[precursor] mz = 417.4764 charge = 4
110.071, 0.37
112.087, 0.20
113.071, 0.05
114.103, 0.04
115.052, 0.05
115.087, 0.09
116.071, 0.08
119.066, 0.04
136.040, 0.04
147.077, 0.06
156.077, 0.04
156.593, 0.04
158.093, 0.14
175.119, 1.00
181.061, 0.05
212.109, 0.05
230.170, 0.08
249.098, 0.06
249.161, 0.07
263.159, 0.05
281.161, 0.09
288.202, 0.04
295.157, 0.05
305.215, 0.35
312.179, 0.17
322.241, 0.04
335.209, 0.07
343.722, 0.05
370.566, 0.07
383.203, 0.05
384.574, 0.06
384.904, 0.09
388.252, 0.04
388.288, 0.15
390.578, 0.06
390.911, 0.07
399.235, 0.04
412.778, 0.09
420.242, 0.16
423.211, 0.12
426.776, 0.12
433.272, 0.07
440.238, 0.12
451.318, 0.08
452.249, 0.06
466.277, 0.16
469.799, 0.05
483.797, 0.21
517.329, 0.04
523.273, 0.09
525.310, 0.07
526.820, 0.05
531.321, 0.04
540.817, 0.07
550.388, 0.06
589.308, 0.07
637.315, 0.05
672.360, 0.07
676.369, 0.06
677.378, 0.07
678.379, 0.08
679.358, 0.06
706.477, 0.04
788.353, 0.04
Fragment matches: 175.12 (y1 +R) | 312.18 (y2 +H) | 156.59 (y2++) | 440.24 (y3 +Q) | 420.24 (b1 +(tmtpro)-D) | 426.78 (b2++ +K(tmtpro)) | 483.80 (b3++ +N) | 540.82 (b4++ +N) | 158.09 (y1-NH3) | 423.21 (y3-NH3) | 212.11 (y3-NH3++) | 523.27 (y4-CH4SO) | 637.32 (y5-CH4SO) | 110.07 (immonium H) | 112.09 (immonium R-NH3) | 305.22 (whole tag)
Proposed peptides: {"(tmtpro)-DK(tmtpro)NNM(ox)QHR": "99%"}
Mods: a TMTpro tag on the N-terminus, a TMTpro tag on K2 and oxidation on M5 | Chemical formula: C56[13C]14H117N19[15N]4O21S | Monoisotopic mass: 1665.8866 Da | Precursor error: -6.1 ppm | Cleavages seen: 7 of 7 | Neutral mass: 1665.876 Da | Order not shown by the fragments: none

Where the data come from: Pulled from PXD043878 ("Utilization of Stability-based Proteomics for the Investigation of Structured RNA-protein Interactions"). The sample was prepared from Homo sapiens. The sample: strain: LNCaP; material: nuclear lysate. The protease here was trypsin. Fragmentation was carried out by HCD, with Orbitrap Exploris 480 as the instrument.